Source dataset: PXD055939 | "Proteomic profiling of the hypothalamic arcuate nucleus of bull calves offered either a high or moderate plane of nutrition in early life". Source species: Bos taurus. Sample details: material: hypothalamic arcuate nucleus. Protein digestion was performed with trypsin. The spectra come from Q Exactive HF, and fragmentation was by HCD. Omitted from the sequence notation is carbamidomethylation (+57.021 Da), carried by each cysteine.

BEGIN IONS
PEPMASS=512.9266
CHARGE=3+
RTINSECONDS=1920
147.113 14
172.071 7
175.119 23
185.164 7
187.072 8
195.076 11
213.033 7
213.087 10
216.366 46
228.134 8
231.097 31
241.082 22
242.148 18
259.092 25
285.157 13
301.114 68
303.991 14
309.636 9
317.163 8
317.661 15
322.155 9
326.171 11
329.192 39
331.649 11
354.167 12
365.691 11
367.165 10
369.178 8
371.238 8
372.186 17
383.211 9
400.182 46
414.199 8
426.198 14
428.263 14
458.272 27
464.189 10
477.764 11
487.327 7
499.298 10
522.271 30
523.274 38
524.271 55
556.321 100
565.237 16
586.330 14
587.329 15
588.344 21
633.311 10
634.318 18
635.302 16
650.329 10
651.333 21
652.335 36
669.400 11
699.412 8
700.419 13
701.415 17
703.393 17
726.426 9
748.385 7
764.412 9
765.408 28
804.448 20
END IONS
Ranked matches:
1. PNHDTPATDTVQLK [probable]
PTMs: none | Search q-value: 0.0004 | From protein: Pleckstrin homology domain containing A5 (PLEKHA5, A0A3Q1MKS3) | Location: 891-904 | Taxon: Bos taurus | Neutral mass: 1535.758 Da | Order taken from the database: P1-D4, D9-T10, V11-L13
Ion assignments:
- y1, 147.113
- b2-NH3, 195.076
- b6++, 331.649
- b7++, 367.165
- b4, 464.189
- y9-H2O++, 477.764
- y4, 487.327
- b5, 565.237
- y6, 703.393
- y7, 804.448